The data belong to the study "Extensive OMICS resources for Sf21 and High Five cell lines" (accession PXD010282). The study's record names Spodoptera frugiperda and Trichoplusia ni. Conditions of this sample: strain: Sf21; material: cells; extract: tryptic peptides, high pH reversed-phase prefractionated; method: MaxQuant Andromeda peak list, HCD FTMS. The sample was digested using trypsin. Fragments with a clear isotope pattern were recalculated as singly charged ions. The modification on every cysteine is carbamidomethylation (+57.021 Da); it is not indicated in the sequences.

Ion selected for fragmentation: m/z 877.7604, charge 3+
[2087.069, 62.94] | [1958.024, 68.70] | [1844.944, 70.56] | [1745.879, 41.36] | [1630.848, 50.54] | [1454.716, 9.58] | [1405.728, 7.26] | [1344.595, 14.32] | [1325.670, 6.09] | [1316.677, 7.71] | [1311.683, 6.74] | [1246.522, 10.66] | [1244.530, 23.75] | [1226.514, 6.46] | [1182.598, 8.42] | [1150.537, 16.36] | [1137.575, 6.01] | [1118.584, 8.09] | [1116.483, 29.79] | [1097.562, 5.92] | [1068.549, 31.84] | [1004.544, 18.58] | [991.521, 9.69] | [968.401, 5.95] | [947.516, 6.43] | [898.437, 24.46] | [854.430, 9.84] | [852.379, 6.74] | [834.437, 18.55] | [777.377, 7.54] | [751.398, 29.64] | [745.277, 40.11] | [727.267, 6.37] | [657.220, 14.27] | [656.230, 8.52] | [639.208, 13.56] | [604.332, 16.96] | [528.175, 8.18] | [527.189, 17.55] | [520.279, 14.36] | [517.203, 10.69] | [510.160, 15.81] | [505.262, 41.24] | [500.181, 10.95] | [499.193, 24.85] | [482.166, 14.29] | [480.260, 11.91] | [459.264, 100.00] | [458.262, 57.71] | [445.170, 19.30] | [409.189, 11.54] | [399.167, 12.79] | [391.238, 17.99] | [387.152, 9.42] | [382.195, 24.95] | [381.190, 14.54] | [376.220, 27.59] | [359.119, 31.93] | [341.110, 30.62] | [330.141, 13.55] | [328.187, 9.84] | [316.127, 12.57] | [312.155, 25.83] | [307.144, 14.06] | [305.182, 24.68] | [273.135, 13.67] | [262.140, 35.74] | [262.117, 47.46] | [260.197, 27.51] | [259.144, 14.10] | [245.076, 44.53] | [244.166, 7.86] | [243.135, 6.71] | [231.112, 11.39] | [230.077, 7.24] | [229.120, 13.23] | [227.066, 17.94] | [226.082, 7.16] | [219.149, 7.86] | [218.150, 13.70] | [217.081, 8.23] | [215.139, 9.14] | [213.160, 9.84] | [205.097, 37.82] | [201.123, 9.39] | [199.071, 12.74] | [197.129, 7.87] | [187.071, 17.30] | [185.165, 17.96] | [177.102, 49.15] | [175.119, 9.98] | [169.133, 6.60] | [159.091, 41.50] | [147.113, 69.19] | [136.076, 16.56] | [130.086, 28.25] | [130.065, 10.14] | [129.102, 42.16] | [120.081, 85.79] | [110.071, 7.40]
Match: EDNWEIVDASRPIDTIQEEMLK [99%]
Elemental formula: C113H179N29O41S
Monoisotopic mass: 2630.2534 Da
Precursor error: +2.3 ppm
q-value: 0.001
Source protein: Thymidylate kinase (SFRICE_007218, A0A2H1VL46)
Residues: 166-187
Residues the ladder does not order: E1-D2, A9-R11, P12-D14, T15-I16, Q17-E18
Fragment assignments: y16+ 1844.944 | y1+ 147.113 | y17+ 1958.024 | y18+ 2087.069 | y14+ 1630.848 | b2+ 245.076 | y1-H2O+ 129.102 | W immonium 159.091 | y15+ 1745.879 | b3+ 359.119 | b3-H2O+ 341.110 | y1-NH3+ 130.086 | y2+ 260.197 | y3+ 391.238 | b2-H2O+ 227.066 | b4-H2O+ 527.189 | y4+ 520.279 | b5-NH3+ 657.220 | internal IVD 328.187 | y8+ 991.521 | internal QEE 387.152 | b5-H2O+ 656.230 | a2+ 217.081 | b4-NH3+ 528.175 | y11+ 1316.677 | y6+ 777.377